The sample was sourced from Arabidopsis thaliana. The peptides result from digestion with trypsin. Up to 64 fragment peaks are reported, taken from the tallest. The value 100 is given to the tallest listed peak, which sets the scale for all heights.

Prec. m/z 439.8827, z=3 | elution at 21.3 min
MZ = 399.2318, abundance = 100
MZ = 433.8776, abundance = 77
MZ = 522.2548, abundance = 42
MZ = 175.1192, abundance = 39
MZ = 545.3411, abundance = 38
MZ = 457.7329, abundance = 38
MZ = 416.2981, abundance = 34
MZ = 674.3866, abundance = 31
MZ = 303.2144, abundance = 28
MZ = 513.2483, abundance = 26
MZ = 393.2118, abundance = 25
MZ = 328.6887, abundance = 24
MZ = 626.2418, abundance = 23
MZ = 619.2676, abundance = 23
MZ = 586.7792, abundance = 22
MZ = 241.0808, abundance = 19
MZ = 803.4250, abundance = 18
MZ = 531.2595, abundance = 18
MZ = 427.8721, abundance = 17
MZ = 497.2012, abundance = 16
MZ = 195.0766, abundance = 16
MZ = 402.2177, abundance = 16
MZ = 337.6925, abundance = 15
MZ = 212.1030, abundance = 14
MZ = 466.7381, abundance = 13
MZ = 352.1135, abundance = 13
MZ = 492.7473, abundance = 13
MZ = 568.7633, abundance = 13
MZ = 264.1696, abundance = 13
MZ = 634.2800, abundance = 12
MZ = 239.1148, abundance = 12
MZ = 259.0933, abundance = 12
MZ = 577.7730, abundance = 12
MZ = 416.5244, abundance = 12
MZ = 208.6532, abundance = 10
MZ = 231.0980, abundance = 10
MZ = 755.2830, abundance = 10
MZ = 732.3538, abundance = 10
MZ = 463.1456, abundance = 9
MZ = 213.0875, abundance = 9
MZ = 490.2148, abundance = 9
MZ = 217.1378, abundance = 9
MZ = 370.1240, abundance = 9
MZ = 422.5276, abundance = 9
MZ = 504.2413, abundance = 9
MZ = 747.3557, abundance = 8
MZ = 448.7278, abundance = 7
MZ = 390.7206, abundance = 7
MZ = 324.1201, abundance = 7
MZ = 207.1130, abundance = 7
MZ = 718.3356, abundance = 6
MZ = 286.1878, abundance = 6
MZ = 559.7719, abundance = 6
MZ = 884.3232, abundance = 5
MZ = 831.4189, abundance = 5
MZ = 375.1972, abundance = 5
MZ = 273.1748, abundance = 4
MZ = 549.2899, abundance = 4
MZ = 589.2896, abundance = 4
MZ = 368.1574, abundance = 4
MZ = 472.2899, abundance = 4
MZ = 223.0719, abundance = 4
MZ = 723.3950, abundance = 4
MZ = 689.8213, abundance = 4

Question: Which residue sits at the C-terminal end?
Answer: R, arginine.

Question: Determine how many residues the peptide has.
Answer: Residue count: 10.

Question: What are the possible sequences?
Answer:
  QQEEEEELKR: 99%

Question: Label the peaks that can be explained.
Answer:
433.8776,precursor-H2O³⁺
522.2548,y8-H2O²⁺
175.1192,y1
545.3411,y4
457.7329,y7-H2O²⁺
416.2981,y3
674.3866,y5
303.2144,y2
393.2118,y6-H2O²⁺
328.6887,y5-H2O²⁺
626.2418,b5-H2O
586.7792,y9-NH3²⁺
241.0808,internal EE-H2O
803.4250,y6
531.2595,y8²⁺
497.2012,b4-H2O
402.2177,y6²⁺
337.6925,y5²⁺
466.7381,y7²⁺
264.1696,y4-H2O²⁺
239.1148,b2-H2O
259.0933,internal EE
208.6532,y3²⁺
231.0980,internal EE-CO
755.2830,b6-H2O
286.1878,y2-NH3
884.3232,b7-H2O
273.1748,y4²⁺
368.1574,b3-H2O

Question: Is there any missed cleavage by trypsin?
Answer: missed=1; after K9.

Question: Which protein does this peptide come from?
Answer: U1-type domain-containing protein (C24_LOCUS11720, A0A5S9XA42), residues 153 to 162 (shared; other genes: 4).